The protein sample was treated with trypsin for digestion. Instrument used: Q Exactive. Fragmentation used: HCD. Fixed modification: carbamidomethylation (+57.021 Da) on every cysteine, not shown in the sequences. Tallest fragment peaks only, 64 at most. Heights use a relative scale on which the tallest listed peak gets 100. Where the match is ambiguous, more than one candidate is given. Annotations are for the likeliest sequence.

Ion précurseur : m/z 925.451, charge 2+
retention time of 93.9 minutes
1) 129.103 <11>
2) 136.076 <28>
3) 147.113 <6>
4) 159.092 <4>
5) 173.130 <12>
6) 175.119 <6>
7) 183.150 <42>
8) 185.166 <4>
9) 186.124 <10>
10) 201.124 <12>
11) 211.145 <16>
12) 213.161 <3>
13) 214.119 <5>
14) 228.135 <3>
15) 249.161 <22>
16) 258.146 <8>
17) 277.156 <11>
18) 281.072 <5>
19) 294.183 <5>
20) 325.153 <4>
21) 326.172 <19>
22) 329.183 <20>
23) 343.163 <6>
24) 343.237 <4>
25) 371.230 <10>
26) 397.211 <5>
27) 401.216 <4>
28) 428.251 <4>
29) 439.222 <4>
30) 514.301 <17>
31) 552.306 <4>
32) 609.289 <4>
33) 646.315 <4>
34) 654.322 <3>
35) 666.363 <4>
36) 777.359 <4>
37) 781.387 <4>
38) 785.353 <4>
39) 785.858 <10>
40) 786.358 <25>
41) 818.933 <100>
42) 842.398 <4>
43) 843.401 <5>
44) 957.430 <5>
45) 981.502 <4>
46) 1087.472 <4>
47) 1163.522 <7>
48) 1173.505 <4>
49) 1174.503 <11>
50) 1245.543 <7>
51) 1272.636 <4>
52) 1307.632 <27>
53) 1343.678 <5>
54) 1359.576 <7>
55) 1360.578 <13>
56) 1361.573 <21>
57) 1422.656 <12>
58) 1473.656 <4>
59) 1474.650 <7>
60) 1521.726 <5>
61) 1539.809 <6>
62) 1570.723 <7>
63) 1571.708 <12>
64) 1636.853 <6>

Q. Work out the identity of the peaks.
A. Y immonium 136.076 | a2 173.130 | y1 175.119 | b2 201.124 | b3 329.183 | int QVD 343.163 | b4 428.251 | y11^2 654.322 | y5 666.363 | y6 781.387 | y8 981.502 | y11 1307.632 | y12 1422.656 | y13 1521.726

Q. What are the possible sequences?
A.
1. SIQVDPNDTVDTLYNR | 90%

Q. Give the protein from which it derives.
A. 10-formyltetrahydrofolate dehydrogenase (NEMVEDRAFT_v1g200699, A7RQR3), residues 154 to 169.

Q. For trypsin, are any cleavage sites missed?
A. Missed cleavages: none.